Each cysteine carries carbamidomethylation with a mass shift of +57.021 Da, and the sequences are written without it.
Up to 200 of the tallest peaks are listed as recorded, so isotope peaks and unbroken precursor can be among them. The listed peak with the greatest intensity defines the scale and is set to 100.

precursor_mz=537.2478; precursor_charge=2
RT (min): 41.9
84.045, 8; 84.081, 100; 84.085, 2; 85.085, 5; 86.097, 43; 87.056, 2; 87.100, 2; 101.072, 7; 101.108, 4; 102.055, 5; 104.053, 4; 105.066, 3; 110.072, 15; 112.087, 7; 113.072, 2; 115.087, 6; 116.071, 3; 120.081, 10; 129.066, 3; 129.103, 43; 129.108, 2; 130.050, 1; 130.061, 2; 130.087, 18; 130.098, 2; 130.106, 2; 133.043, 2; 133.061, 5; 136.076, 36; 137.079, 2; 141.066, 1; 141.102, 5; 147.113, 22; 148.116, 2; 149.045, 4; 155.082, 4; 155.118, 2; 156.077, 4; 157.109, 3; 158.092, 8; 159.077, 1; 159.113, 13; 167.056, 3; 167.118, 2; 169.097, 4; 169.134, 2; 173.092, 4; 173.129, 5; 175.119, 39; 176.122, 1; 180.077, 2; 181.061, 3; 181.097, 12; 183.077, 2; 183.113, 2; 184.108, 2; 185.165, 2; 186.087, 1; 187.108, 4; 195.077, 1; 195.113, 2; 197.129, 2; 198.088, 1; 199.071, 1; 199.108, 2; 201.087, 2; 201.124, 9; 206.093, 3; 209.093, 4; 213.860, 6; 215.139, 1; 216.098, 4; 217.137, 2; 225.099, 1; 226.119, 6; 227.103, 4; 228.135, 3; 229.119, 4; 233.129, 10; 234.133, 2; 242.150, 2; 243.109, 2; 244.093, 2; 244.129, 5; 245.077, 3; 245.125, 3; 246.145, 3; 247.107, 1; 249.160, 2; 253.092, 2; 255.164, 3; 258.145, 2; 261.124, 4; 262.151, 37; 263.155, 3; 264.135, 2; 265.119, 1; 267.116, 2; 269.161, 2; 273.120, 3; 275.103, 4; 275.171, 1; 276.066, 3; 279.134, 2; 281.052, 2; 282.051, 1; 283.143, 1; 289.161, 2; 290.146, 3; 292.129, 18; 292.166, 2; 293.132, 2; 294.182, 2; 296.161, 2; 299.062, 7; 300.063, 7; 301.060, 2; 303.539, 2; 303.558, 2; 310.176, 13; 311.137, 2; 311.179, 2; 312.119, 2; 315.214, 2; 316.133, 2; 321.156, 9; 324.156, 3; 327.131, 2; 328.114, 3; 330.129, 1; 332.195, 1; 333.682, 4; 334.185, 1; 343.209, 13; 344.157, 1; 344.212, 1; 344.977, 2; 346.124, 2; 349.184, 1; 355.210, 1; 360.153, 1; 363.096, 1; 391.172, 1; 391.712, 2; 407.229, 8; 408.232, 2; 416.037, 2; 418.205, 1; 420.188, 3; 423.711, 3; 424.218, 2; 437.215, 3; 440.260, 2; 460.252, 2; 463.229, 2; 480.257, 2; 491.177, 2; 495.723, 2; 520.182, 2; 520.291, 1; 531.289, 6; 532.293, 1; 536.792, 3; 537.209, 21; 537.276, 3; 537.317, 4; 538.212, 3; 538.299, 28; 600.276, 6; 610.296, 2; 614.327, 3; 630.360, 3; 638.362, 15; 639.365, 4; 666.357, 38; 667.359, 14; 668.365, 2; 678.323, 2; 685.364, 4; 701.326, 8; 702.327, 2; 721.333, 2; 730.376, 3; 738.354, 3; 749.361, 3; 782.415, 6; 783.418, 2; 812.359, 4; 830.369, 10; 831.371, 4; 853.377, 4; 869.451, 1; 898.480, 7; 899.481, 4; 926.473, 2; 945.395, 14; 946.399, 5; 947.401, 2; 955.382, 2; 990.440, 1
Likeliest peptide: KDETYFDR
ID confidence: almost certain
Formula: C47H68N12O17; Monoisotopic mass: 1072.4825 Da; Precursor error: -1.4 ppm; Bonds covered: 7 of 7; Observed mass: 1072.481 Da; Order not fixed by the main ion series: none
Fragment matches: 175.119 y1 +R, 290.146 y2 +D, 437.215 y3 +F, 600.276 y4 +Y, 701.326 y5 +T, 830.369 y6 +E, 945.395 y7 +D, 244.129 b2 +KD, 157.109 y1-H2O, 158.092 y1-NH3, 273.120 y2-NH3, 420.188 y3-NH3, 292.129 y4-NH3²⁺, 812.359 y6-H2O, 226.119 b2-H2O, 227.103 b2-NH3, 101.108 a1, 328.114 internal DET-H2O, 346.124 internal DET, 84.045 Imm-E-H2O, 84.081 Imm-K-NH3, 102.055 Imm-E, 112.087 Imm-R-NH3, 120.081 Imm-F, 136.076 Imm-Y, 85.085 Imm-K-NH3 M+1, 137.079 Imm-Y M+1, 176.122 y1 M+1, 702.327 y5 M+1, 831.371 y6 M+1, 946.399 y7 M+1, 947.401 y7 M+2
Likely also present: EAEIVAGAGQK [z=2] - 147.113 y1, 201.087 b2, 275.171 y2, 330.129 b3, 332.195 y3, 460.252 y5, 531.289 y6, 630.360 y7

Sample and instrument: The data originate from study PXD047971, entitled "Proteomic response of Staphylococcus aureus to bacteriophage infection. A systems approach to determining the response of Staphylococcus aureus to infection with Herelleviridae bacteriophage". The sample was prepared from Staphylococcus aureus. Conditions of this sample: strain: SA191REV (sequence type 239); material: cells; medium: LB. The protease here was trypsin. Acquisition instrument: Q Exactive HF.